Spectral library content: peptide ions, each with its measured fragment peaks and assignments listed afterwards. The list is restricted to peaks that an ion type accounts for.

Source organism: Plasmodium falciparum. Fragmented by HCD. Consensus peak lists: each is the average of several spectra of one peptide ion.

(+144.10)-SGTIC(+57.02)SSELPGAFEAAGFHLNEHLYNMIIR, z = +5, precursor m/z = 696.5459
226.119: 1.00 internal PGA | 155.082: 0.82 internal PG | 966.433: 0.72 b_8 | 809.436: 0.71 y_6 | 503.296: 0.64 b_4
110.071: 0.56 immonium H | 949.990: 0.47 y_16++ | 922.522: 0.40 y_7 | 175.119: 0.37 y_1 | 948.421: 0.36 b_8-H2O
776.907: 0.36 y_12++ | 1302.664: 0.35 y_10 | 1059.580: 0.34 y_8 | 914.471: 0.34 y_15++ | 819.379: 0.33 b_7-H2O
646.371: 0.32 y_5 | 878.953: 0.31 y_14++ | 485.285: 0.31 b_4-H2O | 800.737: 0.29 y_21+++ | 1014.510: 0.28 y_17++
663.325: 0.26 b_5 | 1152.075: 0.25 y_20++ | 199.072: 0.23 internal SE-H2O | 1088.046: 0.23 y_18++ | 136.076: 0.22 immonium Y
133.043: 0.22 immonium C(cam) | 732.346: 0.22 b_6-H2O | 373.186: 0.21 internal PGAF | 277.119: 0.21 internal FE | 750.359: 0.20 b_6
502.230: 0.20 internal PGAFE | 217.082: 0.19 internal SE | 362.216: 0.19 a_3 | 475.301: 0.18 a_4 | 348.155: 0.17 internal AFE
251.150: 0.17 internal HL | 286.104: 0.17 internal SSE-H2O | 1415.749: 0.17 y_11 | 215.139: 0.15 internal TI | 1188.622: 0.15 y_9
1079.522: 0.14 b_9 | 532.327: 0.14 y_4 | 127.087: 0.14 internal PG-CO | 1005.507: 0.13 y_17-H2O++ | 494.236: 0.13 internal HLNE
191.118: 0.13 internal AF-CO | 645.315: 0.13 b_5-H2O | 342.156: 0.12 internal GFH | 708.378: 0.12 y_11++ | 145.108: 0.12 tag ion
288.204: 0.11 y_2 | 573.269: 0.11 internal PGAFEA | 276.135: 0.10 internal GAF | 249.124: 0.10 internal FE-CO | 223.156: 0.10 internal HL-CO
850.444: 0.10 y_13++ | 219.113: 0.09 internal AF | 401.287: 0.09 y_3 | 243.134: 0.09 internal EL | 768.391: 0.09 y_20+++
530.292: 0.09 y_8++ | 1200.597: 0.09 y_21++ | 1123.557: 0.08 y_19++ | 941.481: 0.08 y_16-NH3++ | 413.194: 0.08 internal AGFH
304.114: 0.08 internal SSE | 197.129: 0.07 internal TI-H2O | 651.835: 0.06 y_10++
Assignment confidence: high, 99%

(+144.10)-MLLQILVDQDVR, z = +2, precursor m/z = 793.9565
274.188: 1.00 y_2 | 630.377: 0.55 b_4 | 517.273: 0.39 y_4 | 844.453: 0.39 y_7 | 502.318: 0.37 b_3
389.234: 0.34 b_2 | 957.537: 0.33 y_8 | 1085.596: 0.27 y_9 | 276.150: 0.26 b_1 | 175.119: 0.25 y_1
743.462: 0.22 b_5 | 145.109: 0.22 tag ion | 731.368: 0.17 y_6 | 1311.764: 0.16 y_11 | 474.323: 0.14 a_3
632.300: 0.13 y_5 | 248.155: 0.11 a_1 | 856.545: 0.10 b_6 | 1068.571: 0.09 y_9-NH3 | 602.382: 0.08 a_4
257.161: 0.06 y_2-NH3 | 355.234: 0.05 internal LLQ | 785.445: 0.05 precursor-NH3++ | 242.150: 0.05 internal LQ | 158.092: 0.04 y_1-NH3
361.239: 0.04 a_2 | 1067.586: 0.04 y_9-H2O | 359.120: 0.04 internal DQD | 244.093: 0.03 internal DQ | 500.246: 0.03 y_4-NH3
955.615: 0.03 b_7 | 458.189: 0.03 internal VDQD | 227.176: 0.03 internal LL | 199.181: 0.02 internal LL-CO | 499.263: 0.02 y_4-H2O
615.273: 0.02 y_5-NH3 | 715.467: 0.02 a_5 | 214.155: 0.02 internal LQ-CO | 343.162: 0.02 internal VDQ | 372.188: 0.02 y_3-NH3
213.160: 0.01 internal LV
Assignment confidence: high, 99%

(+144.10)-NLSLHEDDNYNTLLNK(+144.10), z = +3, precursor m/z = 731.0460
518.342: 1.00 y_3 | 591.779: 0.80 b_9++ | 405.258: 0.68 y_2 | 291.215: 0.58 y_1 | 534.757: 0.53 b_8++
631.425: 0.49 y_4 | 554.341: 0.47 b_4-H2O | 477.244: 0.28 b_7++ | 388.231: 0.27 y_2-NH3 | 673.310: 0.25 b_10++
846.516: 0.25 y_6 | 441.258: 0.22 b_3-H2O | 572.352: 0.21 b_4 | 709.410: 0.19 b_5 | 145.108: 0.17 tag ion
583.267: 0.16 b_9-NH3++ | 771.849: 0.15 b_12-H2O++ | 110.071: 0.14 immonium H | 459.268: 0.12 b_3 | 136.076: 0.11 immonium Y
419.730: 0.10 b_6++ | 372.236: 0.09 b_2 | 259.152: 0.08 b_1 | 721.818: 0.08 b_11-NH3++ | 725.372: 0.08 precursor-NH3+++
582.774: 0.08 b_9-H2O++ | 681.417: 0.07 a_5 | 829.493: 0.07 y_6-NH3 | 355.209: 0.07 b_5++ | 216.098: 0.07 internal NT
838.450: 0.07 b_6 | 544.360: 0.06 a_4 | 501.314: 0.06 y_3-NH3 | 780.853: 0.06 b_12++ | 497.163: 0.04 internal HEDD
664.305: 0.04 b_10-H2O++ | 525.751: 0.04 b_8-H2O++ | 953.478: 0.04 b_7 | 725.039: 0.04 precursor-H2O+++ | 500.332: 0.04 y_3-H2O
828.506: 0.04 y_6-H2O | 228.134: 0.02 internal LN
Assignment confidence: high, 99%

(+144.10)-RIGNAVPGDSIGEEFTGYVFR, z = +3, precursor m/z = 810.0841
755.465: 1.00 b_6 | 727.470: 0.53 a_6 | 656.397: 0.48 b_5 | 641.342: 0.40 y_5 | 742.388: 0.33 y_6
889.457: 0.31 y_7 | 556.302: 0.25 b_10++ | 628.401: 0.23 a_5 | 512.786: 0.22 b_9++ | 270.109: 0.21 internal PGD
1204.562: 0.21 y_10 | 357.141: 0.17 internal PGDS | 547.297: 0.16 b_10-H2O++ | 1018.499: 0.16 y_8 | 585.361: 0.15 b_4
1024.566: 0.13 b_9 | 136.076: 0.12 immonium Y | 328.702: 0.12 b_5++ | 421.256: 0.10 y_3 | 155.081: 0.10 internal PG
837.393: 0.10 y_15++ | 175.119: 0.09 y_1 | 584.319: 0.08 y_4 | 639.372: 0.08 b_5-NH3 | 378.236: 0.08 b_6++
1093.586: 0.08 b_10-H2O | 145.108: 0.08 tag ion | 322.187: 0.07 y_2 | 770.899: 0.07 b_14++ isotope | 705.875: 0.07 b_13++
770.397: 0.06 b_14++ | 1111.597: 0.06 b_10 | 1147.543: 0.06 y_9 | 293.183: 0.06 b_4++ | 603.839: 0.05 b_11-H2O++
738.441: 0.05 b_6-NH3 | 187.071: 0.05 internal GE | 127.086: 0.04 internal PG-CO | 201.123: 0.04 internal SI | 173.128: 0.04 internal SI-CO
568.332: 0.04 b_4-NH3 | 470.225: 0.03 internal PGDSI | 203.066: 0.03 internal DS | 909.539: 0.03 b_8 | 260.087: 0.03 internal GDS
159.076: 0.02 internal TG | 612.845: 0.02 b_11++ | 171.113: 0.02 internal IG
Assignment confidence: high, 99%